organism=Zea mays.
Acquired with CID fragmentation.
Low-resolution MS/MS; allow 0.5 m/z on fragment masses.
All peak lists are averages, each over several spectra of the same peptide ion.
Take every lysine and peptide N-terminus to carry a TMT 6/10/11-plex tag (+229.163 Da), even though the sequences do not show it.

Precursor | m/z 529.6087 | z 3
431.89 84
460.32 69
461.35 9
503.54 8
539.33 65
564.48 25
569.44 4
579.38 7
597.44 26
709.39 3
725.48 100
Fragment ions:
539.33  y2+ +YK
725.48  y3+ +W
564.48  y6++ +HQH
460.32  b2+ +DD
597.44  b3+ +H
579.38  b3-H2O+
569.44  a3+
431.89  y4++ or b5++
461.35  b2+ isotope
Suggested sequence: DDHQHWYK
Confidence in the match: 99%
Modifications: only the fixed ones; Formula: C67[13C]8H105N17[15N]2O19; Share of listed intensity explained: 97%; Bond coverage: 4 of 7